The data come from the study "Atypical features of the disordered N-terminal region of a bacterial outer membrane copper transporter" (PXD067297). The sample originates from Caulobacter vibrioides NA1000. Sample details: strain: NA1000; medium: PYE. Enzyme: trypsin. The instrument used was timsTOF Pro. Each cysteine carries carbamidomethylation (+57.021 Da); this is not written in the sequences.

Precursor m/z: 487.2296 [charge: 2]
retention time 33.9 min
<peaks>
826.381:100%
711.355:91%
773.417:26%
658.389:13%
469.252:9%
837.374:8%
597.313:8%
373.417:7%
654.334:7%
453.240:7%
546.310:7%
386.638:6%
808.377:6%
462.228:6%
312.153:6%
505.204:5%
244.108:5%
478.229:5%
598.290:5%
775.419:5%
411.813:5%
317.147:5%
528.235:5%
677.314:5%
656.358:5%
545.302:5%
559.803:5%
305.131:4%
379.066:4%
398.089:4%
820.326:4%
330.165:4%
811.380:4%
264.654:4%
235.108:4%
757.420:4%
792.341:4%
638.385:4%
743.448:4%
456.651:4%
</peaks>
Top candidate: FDGGQFFR
Match confidence: secure
Formula: C46H60N12O12
Monoisotopic mass: 972.4454 Da
Error: -0.7 ppm
Source protein: peptidylprolyl isomerase (CCNA_01030, A0A0H3C5B3)
Species: Caulobacter vibrioides
Neutral mass: 972.445 Da
Order taken from the database: F6-R8
Matched peaks: 469.252 is y3, 597.313 is y4, 654.334 is y5, 711.355 is y6, 826.381 is y7, 505.204 is b5, 808.377 is y7-H2O, 235.108 is a2